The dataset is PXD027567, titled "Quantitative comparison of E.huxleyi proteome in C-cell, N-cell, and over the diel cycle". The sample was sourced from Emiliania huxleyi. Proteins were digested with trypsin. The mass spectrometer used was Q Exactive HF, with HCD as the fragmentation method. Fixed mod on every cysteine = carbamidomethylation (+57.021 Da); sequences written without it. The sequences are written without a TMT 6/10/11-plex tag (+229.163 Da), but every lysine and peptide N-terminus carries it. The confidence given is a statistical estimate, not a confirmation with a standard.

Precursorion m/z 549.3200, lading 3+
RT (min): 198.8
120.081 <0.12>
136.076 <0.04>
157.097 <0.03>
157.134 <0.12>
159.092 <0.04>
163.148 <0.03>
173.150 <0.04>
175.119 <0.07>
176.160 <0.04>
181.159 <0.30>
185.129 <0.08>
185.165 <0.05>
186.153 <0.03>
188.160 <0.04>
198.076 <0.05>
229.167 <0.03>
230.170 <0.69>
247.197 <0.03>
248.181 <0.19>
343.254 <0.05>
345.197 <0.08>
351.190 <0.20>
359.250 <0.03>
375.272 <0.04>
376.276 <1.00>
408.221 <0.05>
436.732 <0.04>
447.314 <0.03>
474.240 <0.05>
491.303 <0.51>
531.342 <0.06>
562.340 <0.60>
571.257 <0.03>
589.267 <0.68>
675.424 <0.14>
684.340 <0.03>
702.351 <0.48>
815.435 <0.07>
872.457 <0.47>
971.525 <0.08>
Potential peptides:
1) DEDILGVLADK (confident)
Modifications: only the fixed ones
Monoisotopic mass: 1644.9340 Da
Error: +2.5 ppm
Matched intensity: 77%
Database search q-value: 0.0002
Fragment assignments:
376.276: y1
491.303: y2
562.340: y3
675.424: y4
345.197: b1
474.240: b2
589.267: b3
702.351: b4
815.435: b5
872.457: b6
971.525: b7
359.250: y1-NH3
571.257: b3-H2O
684.340: b4-H2O
157.097: GV internal
157.134: LA-CO internal
185.129: LA internal
230.170: cleaved tag